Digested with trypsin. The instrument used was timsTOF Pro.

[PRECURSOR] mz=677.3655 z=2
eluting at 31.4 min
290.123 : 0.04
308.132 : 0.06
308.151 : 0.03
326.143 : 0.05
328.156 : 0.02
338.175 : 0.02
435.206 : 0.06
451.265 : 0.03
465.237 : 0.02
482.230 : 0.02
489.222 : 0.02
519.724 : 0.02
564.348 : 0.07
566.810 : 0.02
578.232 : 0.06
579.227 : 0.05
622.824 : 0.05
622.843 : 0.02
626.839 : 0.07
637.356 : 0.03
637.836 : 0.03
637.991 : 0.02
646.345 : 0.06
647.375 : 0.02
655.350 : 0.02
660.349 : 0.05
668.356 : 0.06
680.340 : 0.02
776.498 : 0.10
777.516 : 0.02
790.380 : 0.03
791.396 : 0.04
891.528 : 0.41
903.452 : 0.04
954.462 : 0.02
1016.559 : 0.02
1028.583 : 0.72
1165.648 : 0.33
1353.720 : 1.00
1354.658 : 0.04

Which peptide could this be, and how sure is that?
#1 TSHHDVLLLYR: confident

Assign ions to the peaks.
b3-H2O at 308.132; b3 at 326.143; y3 at 451.265; y4 at 564.348; b5 at 578.232; y10^2 at 626.839; precursor-H2O^2 at 668.356; y6 at 776.498; b7 at 790.380; y7 at 891.528; b8 at 903.452; b9 at 1016.559; y8 at 1028.583; y9 at 1165.648; precursor at 1353.720

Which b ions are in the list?
b3, b5, b7, b8 and b9.

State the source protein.
Ependymin-2-like (epdl1, A0A8D0A583, Sander lucioperca), residues 68 to 78.

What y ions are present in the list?
y3, y4, y6, y7, y8, y9 and y10.

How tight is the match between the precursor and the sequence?
-2.7 ppm, based on a calculated m/z of 677.3673.